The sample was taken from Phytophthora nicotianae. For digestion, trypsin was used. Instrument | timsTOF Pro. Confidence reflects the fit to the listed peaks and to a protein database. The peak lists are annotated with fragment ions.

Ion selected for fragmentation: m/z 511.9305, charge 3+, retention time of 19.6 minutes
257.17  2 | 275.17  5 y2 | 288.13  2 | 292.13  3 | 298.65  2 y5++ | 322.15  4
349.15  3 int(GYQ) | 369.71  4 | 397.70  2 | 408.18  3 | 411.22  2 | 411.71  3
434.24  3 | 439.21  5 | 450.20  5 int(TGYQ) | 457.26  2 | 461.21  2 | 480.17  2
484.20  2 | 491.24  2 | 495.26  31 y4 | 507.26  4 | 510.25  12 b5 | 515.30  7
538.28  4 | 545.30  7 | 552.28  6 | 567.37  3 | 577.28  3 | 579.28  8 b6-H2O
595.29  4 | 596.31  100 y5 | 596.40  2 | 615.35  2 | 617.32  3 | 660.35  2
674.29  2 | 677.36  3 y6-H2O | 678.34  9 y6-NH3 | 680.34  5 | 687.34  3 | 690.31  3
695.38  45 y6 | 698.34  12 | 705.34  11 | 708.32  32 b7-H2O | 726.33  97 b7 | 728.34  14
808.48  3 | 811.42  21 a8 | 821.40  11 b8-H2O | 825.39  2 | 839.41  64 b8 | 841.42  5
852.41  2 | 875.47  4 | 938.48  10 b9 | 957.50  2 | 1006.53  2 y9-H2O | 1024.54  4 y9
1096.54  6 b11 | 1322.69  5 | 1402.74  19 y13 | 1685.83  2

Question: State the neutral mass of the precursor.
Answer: 1532.770 Da, i.e. (m/z − 1.00728) × 3.

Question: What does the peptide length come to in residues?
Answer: The peptide is 14 residues long.

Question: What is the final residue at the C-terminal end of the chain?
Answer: K = lysine.

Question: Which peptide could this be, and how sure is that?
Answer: MGLHASEIVTGYQK [almost certain]

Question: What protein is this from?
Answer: CCT-theta (L914_18331, W2FXR2), residues 142 to 155; the same sequence is also encoded elsewhere (other genes: 1).

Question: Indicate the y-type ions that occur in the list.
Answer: y2, y4, y5, y6, y9 and y13.